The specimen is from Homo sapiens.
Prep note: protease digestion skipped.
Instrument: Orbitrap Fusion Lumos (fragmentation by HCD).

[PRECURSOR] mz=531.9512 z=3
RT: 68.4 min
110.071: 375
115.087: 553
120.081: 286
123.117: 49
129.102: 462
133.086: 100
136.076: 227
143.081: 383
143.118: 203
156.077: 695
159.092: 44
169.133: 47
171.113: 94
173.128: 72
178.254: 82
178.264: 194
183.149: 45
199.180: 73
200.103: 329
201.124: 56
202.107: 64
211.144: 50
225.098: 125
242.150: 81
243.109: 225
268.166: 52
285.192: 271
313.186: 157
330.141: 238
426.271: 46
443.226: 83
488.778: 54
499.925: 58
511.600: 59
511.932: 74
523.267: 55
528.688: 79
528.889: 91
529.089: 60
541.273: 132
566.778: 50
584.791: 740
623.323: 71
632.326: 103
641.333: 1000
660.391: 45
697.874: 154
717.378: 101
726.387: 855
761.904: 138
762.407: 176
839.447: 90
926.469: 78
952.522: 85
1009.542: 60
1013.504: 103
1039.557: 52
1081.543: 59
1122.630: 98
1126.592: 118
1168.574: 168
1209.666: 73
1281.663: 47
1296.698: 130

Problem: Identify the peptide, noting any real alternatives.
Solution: AAGLLSTYRAFLSSH
Posterior probability: 0.99

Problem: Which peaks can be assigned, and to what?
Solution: 110.071: imm. H, 115.087: a2, 120.081: imm. F, 136.076: imm. Y, 143.081: b2, 143.118: GL-CO internal, 156.077: y1, 171.113: GL internal, 173.128: LS-CO internal, 200.103: b3, 201.124: LS internal, 225.098: y2-H2O, 242.150: AGL internal, 243.109: y2, 285.192: a4, 313.186: b4, 330.141: y3, 426.271: b5, 443.226: y4, 541.273: y9++, 584.791: y10++, 632.326: y11-H2O++, 641.333: y11++, 697.874: y12++, 717.378: y13-H2O++, 726.387: y13++, 761.904: y14++, 762.407: y14++ iso1, 1081.543: y9, 1168.574: y10, 1281.663: y11

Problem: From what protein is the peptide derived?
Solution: Collagen alpha-1(XV) chain (COL15A1, P39059), residues 1243 to 1257.

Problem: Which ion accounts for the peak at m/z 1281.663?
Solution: For m/z 1281.663, the assignment is y11: the last 11 residues (LSTYRAFLSSH), charge 1+.

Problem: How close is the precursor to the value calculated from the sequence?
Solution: That is an error of +0.4 ppm, since the calculated m/z is 531.9510.

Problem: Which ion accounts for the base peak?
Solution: Peak m/z 641.333 -> y11++: the last 11 residues (LSTYRAFLSSH), charge 2+.